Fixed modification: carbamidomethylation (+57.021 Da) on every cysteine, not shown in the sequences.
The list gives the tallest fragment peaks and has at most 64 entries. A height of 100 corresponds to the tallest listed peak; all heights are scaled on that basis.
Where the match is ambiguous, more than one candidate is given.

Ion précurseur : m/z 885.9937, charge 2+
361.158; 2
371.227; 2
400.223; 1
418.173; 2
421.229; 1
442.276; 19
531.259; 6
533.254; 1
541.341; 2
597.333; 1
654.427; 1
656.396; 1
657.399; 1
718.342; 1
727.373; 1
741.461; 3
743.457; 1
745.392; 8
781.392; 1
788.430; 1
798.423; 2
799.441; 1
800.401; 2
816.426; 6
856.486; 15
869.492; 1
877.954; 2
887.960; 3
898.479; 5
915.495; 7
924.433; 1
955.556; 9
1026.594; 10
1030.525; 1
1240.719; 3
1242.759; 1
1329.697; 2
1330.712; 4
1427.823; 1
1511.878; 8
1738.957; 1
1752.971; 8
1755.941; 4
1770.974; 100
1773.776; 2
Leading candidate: MQTGIK(hib)AVDSLVPIGR (prob. 70%); alternatively MQTGLK(hib)AVDSLVPIGR (prob. 20%)
Mass alone cannot separate the I and L versions.
Peak assignments, taking the likeliest candidate:
361.158	b3
418.173	b4
442.276	y4
531.259	b5
541.341	y5
654.427	y6
727.373	b6-18
741.461	y7
745.392	b6
788.430	a7
798.423	b7-18
816.426	b7
856.486	y8
898.479	b8-17
915.495	b8
955.556	y9
1026.594	y10
1030.525	b9
1240.719	y11
1329.697	b12
1511.878	y14
1770.974	precursor

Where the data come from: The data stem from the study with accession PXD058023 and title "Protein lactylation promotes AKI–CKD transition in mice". Source organism: Mus musculus. The sample: material: kidney. The digest was prepared with trypsin. MS instrument: timsTOF Pro. Note that fragments of known charge are reported as if singly charged.